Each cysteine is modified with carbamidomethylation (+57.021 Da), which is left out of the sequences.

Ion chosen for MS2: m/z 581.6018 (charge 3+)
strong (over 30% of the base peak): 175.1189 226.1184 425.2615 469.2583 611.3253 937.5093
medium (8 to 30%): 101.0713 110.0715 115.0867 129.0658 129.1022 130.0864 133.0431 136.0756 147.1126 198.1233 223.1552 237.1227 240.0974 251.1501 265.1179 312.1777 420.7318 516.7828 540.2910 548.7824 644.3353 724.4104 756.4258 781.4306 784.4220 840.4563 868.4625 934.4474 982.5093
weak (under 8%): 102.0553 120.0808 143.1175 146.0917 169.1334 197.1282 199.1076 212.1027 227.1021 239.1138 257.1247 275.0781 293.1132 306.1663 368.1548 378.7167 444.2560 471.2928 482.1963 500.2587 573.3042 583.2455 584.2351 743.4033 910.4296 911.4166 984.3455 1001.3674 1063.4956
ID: QQQDTCNSGIADIHR
ID confidence: confident
PTMs: only the fixed ones | Share of listed intensity explained: 36% | Bonds covered: 10 of 14 | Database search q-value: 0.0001 | Protein: Protein TASOR (TASOR, Q9UK61) | Residues: 756-770 | Protein's organism: Homo sapiens | Precursor neutral mass: 1741.784 Da | Residues the ladder does not order: Q3-C6
Interpreted peaks: 101.07: a(1) | 110.07: immonium H | 133.04: immonium C(cam) | 175.12: y(1) | 239.11: b(2)-H2O | 240.10: b(2)-NH3 | 257.12: b(2) | 306.17: y(5)++ | 312.18: y(2) | 368.15: b(3)-NH3 | 425.26: y(3) | 482.20: b(4)-H2O | 540.29: y(4) | 583.25: b(5)-H2O | 584.24: b(5)-NH3 | 611.33: y(5) | 724.41: y(6) | 781.43: y(7) | 868.46: y(8) | 982.51: y(9) | 1001.37: b(9)-H2O

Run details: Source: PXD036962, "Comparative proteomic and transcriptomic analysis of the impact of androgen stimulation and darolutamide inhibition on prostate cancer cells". Sample source (organism): Homo sapiens. Experimental condition: strain: VCaP; material: prostate cancer cell line. The protein sample was treated with trypsin for digestion. Instrument and fragmentation method: Q Exactive Plus, HCD.